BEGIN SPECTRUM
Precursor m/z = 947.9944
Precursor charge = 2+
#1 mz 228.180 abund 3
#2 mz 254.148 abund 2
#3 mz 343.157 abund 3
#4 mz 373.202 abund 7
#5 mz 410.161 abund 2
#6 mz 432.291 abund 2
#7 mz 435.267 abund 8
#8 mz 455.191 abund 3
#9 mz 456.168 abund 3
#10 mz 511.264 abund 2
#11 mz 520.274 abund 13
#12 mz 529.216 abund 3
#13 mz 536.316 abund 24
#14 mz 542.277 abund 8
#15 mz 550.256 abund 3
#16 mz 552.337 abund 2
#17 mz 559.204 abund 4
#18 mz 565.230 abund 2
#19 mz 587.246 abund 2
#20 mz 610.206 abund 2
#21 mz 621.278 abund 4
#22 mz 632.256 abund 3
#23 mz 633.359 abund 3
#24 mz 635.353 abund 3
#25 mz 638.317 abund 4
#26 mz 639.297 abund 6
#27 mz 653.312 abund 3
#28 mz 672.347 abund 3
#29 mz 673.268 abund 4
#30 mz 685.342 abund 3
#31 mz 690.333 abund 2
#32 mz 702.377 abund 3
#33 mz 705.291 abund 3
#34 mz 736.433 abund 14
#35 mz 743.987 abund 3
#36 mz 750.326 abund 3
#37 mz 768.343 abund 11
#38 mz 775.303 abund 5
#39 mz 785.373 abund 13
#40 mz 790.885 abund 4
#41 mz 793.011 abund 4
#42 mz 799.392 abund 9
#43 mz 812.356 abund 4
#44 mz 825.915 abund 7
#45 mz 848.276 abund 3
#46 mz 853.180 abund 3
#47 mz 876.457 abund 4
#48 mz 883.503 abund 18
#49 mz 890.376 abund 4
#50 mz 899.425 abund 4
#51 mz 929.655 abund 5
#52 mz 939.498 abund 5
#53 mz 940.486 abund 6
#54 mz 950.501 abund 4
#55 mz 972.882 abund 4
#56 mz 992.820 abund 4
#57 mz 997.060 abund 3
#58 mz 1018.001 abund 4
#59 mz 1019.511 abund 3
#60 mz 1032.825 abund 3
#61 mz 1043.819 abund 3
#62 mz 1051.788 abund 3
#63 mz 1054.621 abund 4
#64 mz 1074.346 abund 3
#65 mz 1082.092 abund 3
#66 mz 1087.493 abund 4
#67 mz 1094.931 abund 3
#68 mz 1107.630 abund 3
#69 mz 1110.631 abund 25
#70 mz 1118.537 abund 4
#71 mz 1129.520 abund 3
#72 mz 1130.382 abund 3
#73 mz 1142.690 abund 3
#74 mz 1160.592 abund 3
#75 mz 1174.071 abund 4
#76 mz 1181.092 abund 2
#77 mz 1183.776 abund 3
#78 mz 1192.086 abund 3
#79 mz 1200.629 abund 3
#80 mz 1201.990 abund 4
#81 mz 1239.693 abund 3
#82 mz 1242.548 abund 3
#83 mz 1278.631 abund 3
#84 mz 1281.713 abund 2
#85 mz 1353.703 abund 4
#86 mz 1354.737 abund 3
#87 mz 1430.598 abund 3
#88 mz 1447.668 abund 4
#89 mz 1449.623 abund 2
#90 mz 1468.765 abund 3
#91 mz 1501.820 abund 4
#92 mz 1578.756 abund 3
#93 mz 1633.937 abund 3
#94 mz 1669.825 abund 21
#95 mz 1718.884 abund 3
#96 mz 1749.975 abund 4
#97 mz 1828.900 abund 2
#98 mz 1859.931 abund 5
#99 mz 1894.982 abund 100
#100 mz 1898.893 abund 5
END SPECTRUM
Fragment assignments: 435.267 (y3 +LFR), 536.316 (y4 +T), 736.433 (y6 +TV), 883.503 (y7 +F), 1110.631 (y10 +GGL), 1239.693 (y11 +E), 1353.703 (y12 +N), 1468.765 (y13 +D), 799.392 (y14 2+ +E), 542.277 (b5), 785.373 (b7 +NE), 899.425 (b9 +GG), 790.885 (y14-NH3 2+), 825.915 (y15-H2O 2+), 638.317 (b6-H2O), 639.297 (b6-NH3), 768.343 (b7-NH3), 939.498 (precursor-NH3 2+), 1894.982 (precursor)
Proposed sequence: LIAEDNEGGLFTVTLFR
Probability: 99%
Next best: none found
Modifications: none
Calculated mass: 1893.9836 Da
Backbone bonds with an ion: 10 of 16
From protein: V-type proton ATPase subunit C 2 (Atp6v1c2, Q99L60)
Position in protein: 214-230
Protein's organism: Mus musculus
Measured neutral mass: 1893.974 Da
Stretches of unproven order: L1-A3, T12-V13, L15-R17

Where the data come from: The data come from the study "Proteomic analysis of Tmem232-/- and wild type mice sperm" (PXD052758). Sample from Mus musculus. Sample details: material: sperm from caudal epididymis; time: 8 weeks old; multiplexed genotypes: Tmem232 knockout and wild type. The peptides come from proteins digested with trypsin. Instrument for these spectra: timsTOF Pro. Fragment peaks have been charge-reduced to 1+ wherever their charge could be determined.